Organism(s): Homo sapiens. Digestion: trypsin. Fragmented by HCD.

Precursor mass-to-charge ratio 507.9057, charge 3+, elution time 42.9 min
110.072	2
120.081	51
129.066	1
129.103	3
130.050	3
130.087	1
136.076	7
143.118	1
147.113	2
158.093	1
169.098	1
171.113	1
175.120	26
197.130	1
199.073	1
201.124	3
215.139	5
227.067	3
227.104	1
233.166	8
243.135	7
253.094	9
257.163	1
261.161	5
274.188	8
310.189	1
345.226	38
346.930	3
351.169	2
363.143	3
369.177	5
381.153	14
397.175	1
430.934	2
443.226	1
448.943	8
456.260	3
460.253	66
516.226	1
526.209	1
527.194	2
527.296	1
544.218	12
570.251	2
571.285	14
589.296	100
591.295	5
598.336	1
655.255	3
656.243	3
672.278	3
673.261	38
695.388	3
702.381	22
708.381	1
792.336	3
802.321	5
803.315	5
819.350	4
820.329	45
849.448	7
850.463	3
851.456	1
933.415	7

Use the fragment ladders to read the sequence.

The precursor at m/z 507.9057, charge 3+, has a neutral mass of 1520.695 Da.

For the y series, read from the C-terminus and start from water plus a proton (19.018):
y1 175.120: +156.102 = R
y2 274.188: +99.068 = V
y3 345.226: +71.038 = A
y4 460.253: +115.027 = D
y5 589.296: +129.043 = E
y6 702.381: +113.085 = L/I
y7 849.448: +147.067 = F
How far from the last y ion to MH+? 672.25 = residues not identified by this step

b series (read from the N-terminus; start 1.007, a proton):
b2 253.094: +252.087 = tentatively D + H, order unknown
b3 381.153: +128.059 = Q
b4 544.218: +163.065 = Y
b5 673.261: +129.043 = possibly E
b6 820.329: +147.068 = F
b7 933.415: +113.086 = L/I

Partial sequence: {252.087}QY{129.043}FLEDAVR. L = Leu or Ile.

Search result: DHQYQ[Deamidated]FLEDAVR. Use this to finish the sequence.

- DH: calculated 252.086, observed 252.087
- Q[Deamidated]: calculated 129.043, observed 129.043
Peptide mass: 1520.690 Da (calculated).

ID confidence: 0.99
Ion assignments: 175.120: y1, 274.188: y2, 345.226: y3, 460.253: y4, 589.296: y5, 702.381: y6, 849.448: y7, 571.285: y9^2, 253.094: b2, 381.153: b3, 544.218: b4, 673.261: b5, 820.329: b6, 933.415: b7, 158.093: y1-NH3, 257.163: y2-NH3, 443.226: y4-NH3, 363.143: b3-H2O, 526.209: b4-H2O, 527.194: b4-NH3, 655.255: b5-H2O, 802.321: b6-H2O, 516.226: a4, 792.336: a6, 143.118: int AV-CO, 171.113: int AV, 215.139: int LE-CO, 233.166: int FL-CO, 243.135: int LE, 261.161: int FL, 110.072: imm. H, 120.081: imm. F, 136.076: imm. Y